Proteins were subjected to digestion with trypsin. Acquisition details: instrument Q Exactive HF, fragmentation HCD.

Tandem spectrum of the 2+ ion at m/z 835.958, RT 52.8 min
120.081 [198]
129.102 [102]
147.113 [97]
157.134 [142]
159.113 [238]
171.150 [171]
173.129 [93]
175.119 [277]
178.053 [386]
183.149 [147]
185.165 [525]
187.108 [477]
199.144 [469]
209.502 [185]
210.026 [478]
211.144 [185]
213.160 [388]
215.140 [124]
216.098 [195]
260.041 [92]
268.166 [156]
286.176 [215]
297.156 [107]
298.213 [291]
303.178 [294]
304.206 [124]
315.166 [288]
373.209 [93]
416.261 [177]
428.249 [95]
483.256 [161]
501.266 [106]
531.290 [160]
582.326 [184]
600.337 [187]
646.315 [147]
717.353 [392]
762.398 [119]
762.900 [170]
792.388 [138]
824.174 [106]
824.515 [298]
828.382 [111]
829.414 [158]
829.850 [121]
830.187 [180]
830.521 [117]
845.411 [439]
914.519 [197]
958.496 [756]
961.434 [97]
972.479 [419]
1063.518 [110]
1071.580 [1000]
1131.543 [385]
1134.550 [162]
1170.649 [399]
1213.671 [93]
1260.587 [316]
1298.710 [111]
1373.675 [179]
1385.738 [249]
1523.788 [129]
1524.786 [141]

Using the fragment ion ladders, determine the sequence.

Precursor at m/z 835.958 and 2+, hence neutral mass 1669.901 Da.

y series read C-terminus first; origin at water plus a proton (19.018):
y1 175.119: +156.101 = R
y3 416.261: +241.142 = a gap that fits L/I + Q (order open)
y4 531.290: +115.029 = D
y5 646.315: +115.025 = D
y6 717.353: +71.038 = A
y7 845.411: +128.058 = Q
y8 958.496: +113.085 = L/I
y9 1071.580: +113.084 = L/I
y10 1170.649: +99.069 = V
y11 1298.710: +128.061 = Q
y12 1385.738: +87.028 = S
MH+ exceeds the last y ion by 285.17, corresponding to an unresolved gap

The b series goes from the N-terminus, and its starting value is a proton (1.007):
b2 187.108: +186.101 = a gap that fits S + V (order open)
b3 286.176: +99.068 = V
b4 373.209: +87.033 = S
b5 501.266: +128.057 = Q
b6 600.337: +99.071 = V

Sequence with mass gaps: <gap 186.101>VSQVLLQADD<gap 241.142>R. Read L as L or I.

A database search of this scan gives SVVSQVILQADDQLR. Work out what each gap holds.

186.101 Da is SV, whose residues add up to 186.100.
241.142 Da is QL, whose residues add up to 241.143.
Calculated mass 1669.900 Da; observed 1669.901 Da.

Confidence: 99%
Fragment assignments:
- a2, 159.113
- internal-VV-CO, 171.150
- y1, 175.119
- internal-VI-CO, 185.165
- b2, 187.108
- internal-VV, 199.144
- internal-VI, 213.160
- internal-SQ, 216.098
- b3-H2O, 268.166
- b3, 286.176
- internal-VSQ-H2O, 297.156
- internal-VSQ, 315.166
- b4, 373.209
- y3, 416.261
- internal-SQVI, 428.249
- b5-H2O, 483.256
- b5, 501.266
- y4, 531.290
- b6-H2O, 582.326
- b6, 600.337
- y5, 646.315
- y6, 717.353
- y7-NH3, 828.382
- y7, 845.411
- y8, 958.496
- y9, 1071.580
- y10, 1170.649
- y11, 1298.710
- y12, 1385.738